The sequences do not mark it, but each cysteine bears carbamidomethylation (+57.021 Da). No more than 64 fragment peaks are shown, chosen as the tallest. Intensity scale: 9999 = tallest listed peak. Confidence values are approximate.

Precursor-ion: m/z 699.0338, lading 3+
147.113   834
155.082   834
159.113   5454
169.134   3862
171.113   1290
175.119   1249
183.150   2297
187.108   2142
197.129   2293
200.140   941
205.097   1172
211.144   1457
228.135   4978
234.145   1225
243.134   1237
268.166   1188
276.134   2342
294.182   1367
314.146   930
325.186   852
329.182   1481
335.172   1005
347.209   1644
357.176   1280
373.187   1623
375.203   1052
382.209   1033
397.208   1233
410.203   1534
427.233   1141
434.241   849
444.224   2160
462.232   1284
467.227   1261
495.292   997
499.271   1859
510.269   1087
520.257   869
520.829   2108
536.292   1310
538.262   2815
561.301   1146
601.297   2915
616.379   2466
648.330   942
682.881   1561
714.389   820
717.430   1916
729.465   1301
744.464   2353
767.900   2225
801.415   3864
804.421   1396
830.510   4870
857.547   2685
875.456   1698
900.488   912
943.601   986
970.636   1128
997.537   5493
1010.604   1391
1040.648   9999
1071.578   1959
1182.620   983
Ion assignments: {"997.537": "y9", "159.113": "a2", "801.415": "y7", "601.297": "y5", "276.134": "internal-FGA", "767.900": "y16^2+", "444.224": "b5-H2O", "187.108": "b2", "499.271": "y9^2+", "373.187": "b4-H2O", "410.203": "internal-PGPTG", "462.232": "b5", "467.227": "internal-PGPTGG", "397.208": "y3", "234.145": "y2", "268.166": "internal-AVP", "561.301": "b6", "375.203": "internal-VFGA", "1182.620": "y12", "900.488": "y8", "325.186": "internal-GAVP", "434.241": "a5", "147.113": "y1", "714.389": "y6"}
Call: SVFGAVPGPTGGAPVSIGFYSK, 0.99
Theoretical neutral mass: 2094.0786 Da
Mass error: +0.5 ppm
Share of listed intensity explained: 37%
Cleavages seen: 12 of 21
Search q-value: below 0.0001
Taxon: Paracoccus denitrificans
Precursor neutral mass: 2094.080 Da
Order taken from the database: S1-V2, F3-A5, P7-T10, G11-A13, G18-F19
Probable second peptide in the scan: GGLEPITISQIIR [z=2] - y1 175.119, b3 228.135, b4 357.176, y5 616.379, y6 729.465, y7 830.510, y8 943.601, y9 1040.648

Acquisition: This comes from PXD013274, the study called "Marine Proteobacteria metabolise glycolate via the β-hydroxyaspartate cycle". The biological source of the sample is Paracoccus denitrificans PD1222. The sample: strain: PD1222; material: cells; time: mid-exponential phase; extract: SDS lysate, tryptic peptides (SP3). The proteins were cleaved with trypsin. Measurements were performed with Q Exactive as the instrument.